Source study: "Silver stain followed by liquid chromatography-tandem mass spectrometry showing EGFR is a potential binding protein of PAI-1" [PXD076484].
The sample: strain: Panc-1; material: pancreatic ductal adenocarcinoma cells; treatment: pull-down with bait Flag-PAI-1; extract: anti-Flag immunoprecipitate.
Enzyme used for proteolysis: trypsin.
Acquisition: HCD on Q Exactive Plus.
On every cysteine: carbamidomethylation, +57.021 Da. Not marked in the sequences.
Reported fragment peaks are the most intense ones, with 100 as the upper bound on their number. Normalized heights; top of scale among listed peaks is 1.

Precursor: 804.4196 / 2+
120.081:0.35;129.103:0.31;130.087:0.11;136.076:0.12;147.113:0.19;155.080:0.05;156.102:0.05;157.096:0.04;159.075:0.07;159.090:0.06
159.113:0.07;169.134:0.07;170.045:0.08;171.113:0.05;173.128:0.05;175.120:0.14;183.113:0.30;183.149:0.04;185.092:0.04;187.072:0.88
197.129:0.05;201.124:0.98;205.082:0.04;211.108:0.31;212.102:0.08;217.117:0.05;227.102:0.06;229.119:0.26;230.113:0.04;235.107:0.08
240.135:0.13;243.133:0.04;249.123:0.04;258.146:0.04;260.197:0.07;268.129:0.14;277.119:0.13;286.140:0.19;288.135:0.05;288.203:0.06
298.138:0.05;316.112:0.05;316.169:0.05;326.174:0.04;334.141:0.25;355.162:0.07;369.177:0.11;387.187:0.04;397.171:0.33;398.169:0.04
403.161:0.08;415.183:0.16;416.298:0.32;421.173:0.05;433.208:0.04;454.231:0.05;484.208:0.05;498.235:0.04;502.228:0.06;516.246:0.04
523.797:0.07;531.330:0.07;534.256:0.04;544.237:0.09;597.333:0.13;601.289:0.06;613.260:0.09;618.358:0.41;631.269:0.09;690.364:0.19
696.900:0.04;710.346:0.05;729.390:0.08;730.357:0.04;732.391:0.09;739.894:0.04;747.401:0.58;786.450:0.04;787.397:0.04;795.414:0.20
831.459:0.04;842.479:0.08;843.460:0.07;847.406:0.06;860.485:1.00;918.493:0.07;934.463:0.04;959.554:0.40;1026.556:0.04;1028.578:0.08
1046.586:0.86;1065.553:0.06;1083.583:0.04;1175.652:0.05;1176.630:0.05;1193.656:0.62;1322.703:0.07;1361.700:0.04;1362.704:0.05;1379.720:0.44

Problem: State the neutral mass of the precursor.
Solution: (m/z − 1.00728) × 2 = 1606.825 Da.

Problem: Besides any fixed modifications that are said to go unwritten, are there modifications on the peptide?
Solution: No, nothing to report.

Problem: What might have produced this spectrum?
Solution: EVGEFSVLESDRLK, high

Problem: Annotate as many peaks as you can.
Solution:
120.081,Imm-F
129.103,y1-18
130.087,y1-17
147.113,y1
157.096,internal VG
159.075,internal GE-28
187.072,internal GE
201.124,a2
211.108,b2-18
229.119,b2
235.107,internal FS
243.133,internal LE
249.123,internal EF-28
258.146,a3
260.197,y2
268.129,b3-18
277.119,internal EF
286.140,b3
334.141,internal GEF
387.187,a4
397.171,b4-18
415.183,b4
416.298,y3
421.173,internal GEFS
433.208,internal VGEF
523.797,y9^2
531.330,y4
544.237,b5-18
597.333,y10^2
618.358,y5
631.269,b6-18
690.364,y12^2
729.390,y6-18
739.894,y13^2
747.401,y6
795.414,parent-18^2
842.479,y7-18
843.460,y7-17
860.485,y7
959.554,y8
1028.578,y9-18
1046.586,y9
1175.652,y10-18
1176.630,y10-17
1193.656,y10
1322.703,y11
1361.700,y12-18
1362.704,y12-17
1379.720,y12

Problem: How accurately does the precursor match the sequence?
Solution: Theoretical m/z 804.4174; mass error +2.7 ppm.

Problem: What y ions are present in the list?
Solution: y1, y2, y3, y4, y5, y6, y7, y8, y9, y10, y11, y12 and y13.

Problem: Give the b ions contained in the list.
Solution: b2, b3 and b4.